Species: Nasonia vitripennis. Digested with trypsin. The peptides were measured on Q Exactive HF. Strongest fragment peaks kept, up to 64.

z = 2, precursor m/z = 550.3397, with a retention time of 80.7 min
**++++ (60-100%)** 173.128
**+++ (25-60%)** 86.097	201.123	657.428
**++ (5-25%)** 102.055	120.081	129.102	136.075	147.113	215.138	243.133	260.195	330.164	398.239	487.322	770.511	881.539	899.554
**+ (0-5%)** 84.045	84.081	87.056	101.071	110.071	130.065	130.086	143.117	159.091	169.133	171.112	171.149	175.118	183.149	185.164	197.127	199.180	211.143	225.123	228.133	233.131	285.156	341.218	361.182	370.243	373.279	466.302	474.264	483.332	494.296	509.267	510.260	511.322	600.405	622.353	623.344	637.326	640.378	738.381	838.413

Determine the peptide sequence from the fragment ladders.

Taking the precursor at m/z 550.3397 with its charge of 2+, we get a neutral mass of 1098.665 Da.

Reading the y ions from the C-terminus, with water plus a proton (19.018) as the start:
y1 147.113: +128.095 = K
y2 260.195: +113.082 = L/I
y3 373.279: +113.084 = L/I
y4 487.322: +114.043 = N
y5 600.405: +113.083 = L/I
y6 657.428: +57.023 = G
y7 770.511: +113.083 = L/I
y8 899.554: +129.043 = E
Final y -> MH+: 200.12 = a gap that may be L/I + S, or T + V (this step gives no order)

The b ions, taken from the N-terminus, build up from a proton (1.007):
b2 201.123: +200.116 = a gap that may be L/I + S, or T + V (this step gives no order)
b3 330.164: +129.041 = E

These steps get as far as [200.116]ELGLNLLK, leaving the gaps open. L stands for leucine or isoleucine, which have the same mass.

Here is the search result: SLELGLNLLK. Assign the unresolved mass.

200.116 = SL (calculated 200.116)
Peptide mass: 1098.665 Da (calculated).

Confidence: secure
Marked peaks:
ion	m/z
imm. E-H2O	84.045
imm. K-NH3	84.081
imm. L/I	86.097
imm. N	87.056
imm. E	102.055
y1-H2O+	129.102
y1-NH3+	130.086
int. LG-CO	143.117
y1+	147.113
int. LG	171.112
a2+	173.128
b2+	201.123
int. LE-CO	215.138
int. LE-H2O	225.123
int. LN	228.133
int. LE	243.133
y2+	260.195
int. GLN	285.156
b3+	330.164
int. LNL	341.218
y3+	373.279
int. LGLN	398.239
y4+	487.322
y5+	600.405
y6+	657.428
y7+	770.511
y8-H2O+	881.539
y8+	899.554